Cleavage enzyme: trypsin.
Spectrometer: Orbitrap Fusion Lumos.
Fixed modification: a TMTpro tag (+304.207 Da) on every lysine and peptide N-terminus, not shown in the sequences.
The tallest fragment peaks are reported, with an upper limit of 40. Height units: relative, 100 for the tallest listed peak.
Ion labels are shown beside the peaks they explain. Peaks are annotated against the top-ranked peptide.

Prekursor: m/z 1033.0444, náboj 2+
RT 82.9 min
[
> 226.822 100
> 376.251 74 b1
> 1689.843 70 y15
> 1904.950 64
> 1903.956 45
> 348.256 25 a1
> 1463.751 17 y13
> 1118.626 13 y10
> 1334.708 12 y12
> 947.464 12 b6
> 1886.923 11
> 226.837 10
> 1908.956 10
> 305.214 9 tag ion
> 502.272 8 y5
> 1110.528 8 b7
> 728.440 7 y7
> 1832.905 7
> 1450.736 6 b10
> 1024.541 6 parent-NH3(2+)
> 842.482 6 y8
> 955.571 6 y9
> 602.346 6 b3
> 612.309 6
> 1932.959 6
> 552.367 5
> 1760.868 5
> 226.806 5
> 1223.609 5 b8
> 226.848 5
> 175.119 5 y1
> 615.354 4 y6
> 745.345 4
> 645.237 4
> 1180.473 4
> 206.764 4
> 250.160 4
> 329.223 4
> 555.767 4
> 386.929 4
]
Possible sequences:
  APEESEYLNLIANAAR (0.99)
PTMs: only the fixed ones | Mass error: -3.4 ppm | Intensity explained: 49% | Bonds covered: 10 of 15 | Stretches of unproven order: P2-E3, S5-E6, A12-A15